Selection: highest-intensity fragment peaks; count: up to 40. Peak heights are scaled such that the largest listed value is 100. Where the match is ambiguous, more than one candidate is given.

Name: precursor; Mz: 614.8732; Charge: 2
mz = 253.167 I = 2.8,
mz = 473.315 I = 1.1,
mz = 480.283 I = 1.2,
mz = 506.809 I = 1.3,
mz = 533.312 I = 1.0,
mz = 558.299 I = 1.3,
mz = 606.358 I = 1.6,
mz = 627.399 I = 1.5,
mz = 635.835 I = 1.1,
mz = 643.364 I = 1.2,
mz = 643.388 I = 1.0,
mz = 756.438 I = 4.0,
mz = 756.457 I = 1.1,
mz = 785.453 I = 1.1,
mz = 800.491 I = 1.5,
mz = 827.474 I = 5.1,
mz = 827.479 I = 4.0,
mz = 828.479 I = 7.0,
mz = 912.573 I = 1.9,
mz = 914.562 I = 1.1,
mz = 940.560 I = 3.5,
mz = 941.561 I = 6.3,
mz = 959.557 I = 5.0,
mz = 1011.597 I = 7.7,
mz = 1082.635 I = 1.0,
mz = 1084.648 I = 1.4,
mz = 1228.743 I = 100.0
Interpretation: LRPIFEAIAAK
Probability correct: 0.99
Formula: C58H97N15O14; Calculated mass: 1227.7339 Da; Cleavages seen: 7 of 10; Observed mass: 1227.732 Da
Fragment annotation:
253.17: b2-NH3
480.28: y9²⁺
533.31: b10-NH3²⁺
606.36: prec-NH3²⁺
627.40: b5
756.44: b6
827.48: b7
912.57: a8
940.56: b8
959.56: y9
1011.60: b9
1082.64: b10
1228.74: prec

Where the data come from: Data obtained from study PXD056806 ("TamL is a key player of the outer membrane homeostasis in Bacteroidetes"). This one is from Flavobacterium johnsoniae. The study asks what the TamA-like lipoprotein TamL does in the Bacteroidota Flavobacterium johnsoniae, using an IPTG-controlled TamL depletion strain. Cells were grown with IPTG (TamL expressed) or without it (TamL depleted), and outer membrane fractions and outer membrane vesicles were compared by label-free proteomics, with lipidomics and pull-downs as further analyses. Recorded for this sample: medium: CYE medium. The digestion used trypsin. Spectra from timsTOF Pro.